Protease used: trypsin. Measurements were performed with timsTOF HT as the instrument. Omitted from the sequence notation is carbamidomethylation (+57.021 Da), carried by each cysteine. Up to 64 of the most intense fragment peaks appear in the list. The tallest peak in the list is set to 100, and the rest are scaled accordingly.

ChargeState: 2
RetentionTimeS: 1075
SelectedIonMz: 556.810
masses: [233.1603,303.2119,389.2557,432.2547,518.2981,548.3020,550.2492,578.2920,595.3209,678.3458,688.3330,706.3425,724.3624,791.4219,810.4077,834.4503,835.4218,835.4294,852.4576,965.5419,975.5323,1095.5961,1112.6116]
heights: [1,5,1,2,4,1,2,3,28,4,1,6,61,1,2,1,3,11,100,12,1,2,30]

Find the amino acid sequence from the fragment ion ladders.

Given a precursor m/z of 556.810 and a charge of 2+, the neutral mass equals 1111.605 Da.

y ladder as read from the C-terminus, with water plus a proton (19.018) as the base:
y2 303.2119: +284.1941 = a gap (could be K + R, in either order)
y3 432.2547: +129.0428 = E
y4 595.3209: +163.0662 = Y
y5 724.3624: +129.0415 = E
y6 852.4576: +128.0952 = K
y7 965.5419: +113.0843 = L/I
Gap from the last y ion to MH+: 147.07 = F

b series read N-terminus first; origin at a proton (1.007):
b? 389.2557: +388.2484 = a stretch that the mass alone does not identify
b? 518.2981: +129.0424 = E
b? 810.4077: +292.1096 = a gap (could be E + Y, in either order)
From the final b ion to the full peptide (MH+, water subtracted): 284.19 = a gap (could be K + R, in either order)

Result: FLKEYE[284.1941], incomplete where a mass is shown. L = Leu or Ile.

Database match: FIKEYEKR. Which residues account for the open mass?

284.1941 Da is KR, whose residues add up to 284.196.
Total: 1111.603 Da calculated, 1111.605 Da from the precursor.

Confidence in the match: 0.99
Fragment ions:
y2	303.2119
b3	389.2557
y3	432.2547
b4	518.2981
int KEYE	550.2492
y4-17	578.2920
y4	595.3209
y5	724.3624
b6	810.4077
y6-18	834.4503
y6-17	835.4294
y6	852.4576
y7	965.5419
precursor	1112.6116